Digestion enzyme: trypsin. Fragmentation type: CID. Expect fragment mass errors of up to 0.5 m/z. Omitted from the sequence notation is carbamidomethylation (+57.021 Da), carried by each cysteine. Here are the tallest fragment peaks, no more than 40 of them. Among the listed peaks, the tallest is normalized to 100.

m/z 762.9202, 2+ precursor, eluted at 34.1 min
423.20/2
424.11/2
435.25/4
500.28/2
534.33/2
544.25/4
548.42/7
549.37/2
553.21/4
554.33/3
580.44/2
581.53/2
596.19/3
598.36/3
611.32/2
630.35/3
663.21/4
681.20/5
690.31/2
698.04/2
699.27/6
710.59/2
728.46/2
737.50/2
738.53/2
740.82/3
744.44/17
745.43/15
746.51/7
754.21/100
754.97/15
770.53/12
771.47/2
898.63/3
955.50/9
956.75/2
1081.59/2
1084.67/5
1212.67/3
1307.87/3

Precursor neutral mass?
It is 1523.826 Da, since (m/z − 1.00728) × 2 gives that value.

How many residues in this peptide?
14 amino acid residues.

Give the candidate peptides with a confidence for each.
1) QALQEGKPENIVAK 0.99

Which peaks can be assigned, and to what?
424.11 -> b4-NH3; 544.25 -> y5; 553.21 -> b5-NH3; 737.50 -> b7-H2O; 754.21 -> precursor-H2O++; 770.53 -> y7; 771.47 -> y7 isotope; 898.63 -> y8; 955.50 -> y9; 1084.67 -> y10; 1212.67 -> y11

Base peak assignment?
You are looking at precursor-H2O++ at m/z 754.21, which corresponds to the whole peptide after loss of water.

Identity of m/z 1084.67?
It is y10 at m/z 1084.67: the last 10 residues (EGKPENIVAK), charge 1+.